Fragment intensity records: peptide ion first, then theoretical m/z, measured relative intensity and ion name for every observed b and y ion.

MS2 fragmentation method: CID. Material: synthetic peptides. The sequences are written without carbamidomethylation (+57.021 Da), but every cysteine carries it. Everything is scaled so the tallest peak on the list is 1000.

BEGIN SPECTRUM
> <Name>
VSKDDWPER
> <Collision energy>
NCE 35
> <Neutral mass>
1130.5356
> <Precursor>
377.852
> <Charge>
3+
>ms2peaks
175.119 / 30 y1
187.108 / 40 b2
201.111 / 290 y3++
273.132 / 40 b5++
294.150 / 40 y4++
304.162 / 90 y2
366.172 / 470 b6++
401.214 / 680 y3
414.698 / 20 b7++
473.225 / 100 y7++
516.741 / 1000 y8++
545.257 / 90 b5
587.294 / 40 y4
731.336 / 90 b6
END SPECTRUM

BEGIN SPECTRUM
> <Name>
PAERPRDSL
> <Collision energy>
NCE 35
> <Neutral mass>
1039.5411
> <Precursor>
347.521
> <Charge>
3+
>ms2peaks
132.102 / 20 y1
169.097 / 30 b2
219.134 / 90 y2
227.624 / 30 b4++
298.140 / 30 b3
372.212 / 70 y6++
411.714 / 360 b7++
436.733 / 380 y7++
455.230 / 30 b8++
472.251 / 1000 y8++
587.315 / 20 y5
END SPECTRUM

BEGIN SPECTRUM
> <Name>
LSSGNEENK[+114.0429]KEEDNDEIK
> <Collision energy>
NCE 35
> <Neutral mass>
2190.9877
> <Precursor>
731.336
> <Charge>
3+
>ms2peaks
252.637 / 40 y4++
260.197 / 140 y2
345.177 / 20 b4
389.239 / 80 y3
459.220 / 20 b5
504.266 / 40 y4
560.262 / 140 y9++
588.262 / 40 b6
601.294 / 60 b10++
618.309 / 340 y5
665.815 / 160 b11++
681.331 / 160 y10++
717.305 / 40 b7
738.352 / 120 y11++
787.850 / 260 b13++
802.874 / 260 y12++
831.348 / 20 b8
844.872 / 20 b14++
862.379 / 200 y7
867.395 / 540 y13++
902.385 / 180 b15++
924.416 / 400 y14++
952.927 / 480 y15++
966.906 / 560 b16++
991.421 / 180 y8
996.443 / 1000 y16++
1023.448 / 200 b17++
1039.959 / 600 y17++
1073.486 / 60 b9
1119.516 / 20 y9
1201.581 / 20 b10
END SPECTRUM

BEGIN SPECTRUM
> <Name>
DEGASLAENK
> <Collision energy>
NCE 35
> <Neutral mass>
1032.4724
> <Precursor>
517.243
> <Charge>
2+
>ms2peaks
245.077 / 370 b2
261.156 / 130 y2
302.098 / 260 b3
331.179 / 20 y6++
366.698 / 140 y7++
373.135 / 400 b4
390.198 / 150 y3
395.209 / 50 y8++
460.167 / 150 b5
461.235 / 410 y4
573.251 / 150 b6
574.320 / 250 y5
644.289 / 130 b7
661.352 / 760 y6
732.389 / 120 y7
773.331 / 110 b8
789.410 / 1000 y8
887.374 / 50 b9
END SPECTRUM

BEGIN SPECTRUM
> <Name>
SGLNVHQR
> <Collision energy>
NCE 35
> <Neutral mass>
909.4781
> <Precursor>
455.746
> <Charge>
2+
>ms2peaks
145.061 / 10 b2
175.119 / 110 y1
258.145 / 110 b3
303.178 / 530 y2
304.661 / 30 b6++
327.178 / 310 y5++
372.188 / 160 b4
383.720 / 450 y6++
412.230 / 210 y7++
440.236 / 1000 y3
471.256 / 180 b5
539.305 / 400 y4
608.315 / 320 b6
653.348 / 560 y5
736.374 / 140 b7
766.432 / 40 y6
END SPECTRUM